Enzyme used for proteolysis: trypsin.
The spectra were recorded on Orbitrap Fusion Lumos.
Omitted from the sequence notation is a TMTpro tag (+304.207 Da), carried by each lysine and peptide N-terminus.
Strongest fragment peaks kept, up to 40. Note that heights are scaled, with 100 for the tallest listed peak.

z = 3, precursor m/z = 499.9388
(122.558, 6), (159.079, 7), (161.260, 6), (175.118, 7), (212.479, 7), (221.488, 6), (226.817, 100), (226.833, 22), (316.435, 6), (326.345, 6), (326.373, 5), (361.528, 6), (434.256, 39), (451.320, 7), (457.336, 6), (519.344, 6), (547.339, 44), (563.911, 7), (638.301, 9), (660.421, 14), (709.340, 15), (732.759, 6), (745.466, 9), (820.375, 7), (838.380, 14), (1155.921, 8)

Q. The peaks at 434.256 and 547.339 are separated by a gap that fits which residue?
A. The observed gap, 113.083, agrees with the residue mass of leucine or isoleucine (L/I), 113.084.

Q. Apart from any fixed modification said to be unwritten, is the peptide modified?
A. Modifications to report: none.

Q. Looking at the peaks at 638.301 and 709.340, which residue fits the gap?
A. Observed 71.039, residue mass 71.037, matched to alanine (A).

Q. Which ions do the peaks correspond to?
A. [(175.118, "y1"), (638.301, "y4"), (709.340, "y5"), (838.380, "y6"), (434.256, "b1"), (547.339, "b2"), (660.421, "b3"), (820.375, "y6-H2O"), (519.344, "a2")]

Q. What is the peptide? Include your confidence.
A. ELLEANWYR (secure, 99%)